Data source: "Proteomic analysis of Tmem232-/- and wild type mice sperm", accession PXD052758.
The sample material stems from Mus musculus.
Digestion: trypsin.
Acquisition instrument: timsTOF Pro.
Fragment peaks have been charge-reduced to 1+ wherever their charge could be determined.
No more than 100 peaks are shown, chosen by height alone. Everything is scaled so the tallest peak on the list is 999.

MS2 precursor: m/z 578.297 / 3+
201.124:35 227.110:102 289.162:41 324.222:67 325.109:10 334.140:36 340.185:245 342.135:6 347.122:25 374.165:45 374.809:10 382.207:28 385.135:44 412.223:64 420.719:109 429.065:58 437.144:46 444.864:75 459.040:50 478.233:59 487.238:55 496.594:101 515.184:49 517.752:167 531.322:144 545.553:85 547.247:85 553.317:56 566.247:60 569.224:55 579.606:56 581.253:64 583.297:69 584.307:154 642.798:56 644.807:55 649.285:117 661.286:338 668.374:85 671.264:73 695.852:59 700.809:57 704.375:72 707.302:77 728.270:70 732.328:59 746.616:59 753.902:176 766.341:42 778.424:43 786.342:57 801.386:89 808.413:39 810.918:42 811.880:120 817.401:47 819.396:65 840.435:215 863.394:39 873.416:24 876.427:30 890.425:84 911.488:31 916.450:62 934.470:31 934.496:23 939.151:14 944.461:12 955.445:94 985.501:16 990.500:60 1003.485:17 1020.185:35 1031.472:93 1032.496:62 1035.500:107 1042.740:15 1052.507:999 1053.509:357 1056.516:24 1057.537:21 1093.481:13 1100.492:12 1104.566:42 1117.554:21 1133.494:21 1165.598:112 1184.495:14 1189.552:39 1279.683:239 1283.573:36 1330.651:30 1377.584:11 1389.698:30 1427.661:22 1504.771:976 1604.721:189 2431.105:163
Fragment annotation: 531.322 y4, 668.374 y5, 840.435 y7, 420.719 y7++, 955.445 y8, 478.233 y8++, 1052.507 y9, 1165.598 y10, 583.297 y10++, 704.375 y12++, 1504.771 y13, 817.401 y14++, 778.424 b7, 1035.500 y9-NH3, 517.752 y9-H2O++, 1389.698 y12-H2O, 695.852 y12-NH3++, 808.413 y14-H2O++, 201.124 a2, 340.185 int(PEI), 385.135 int(PDGD), 1053.509 y9 isotope
Peptide: VEPEILPDGDHDLKR, 0.99
Modifications: none | Elemental formula: C75H121N21O26 | Monoisotopic mass: 1731.8792 Da | Explained intensity: 47% | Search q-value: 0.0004 | Peptide ends: one end was not made by the enzyme | Order not shown by the fragments: E4-I5, G9-D10, D12-R15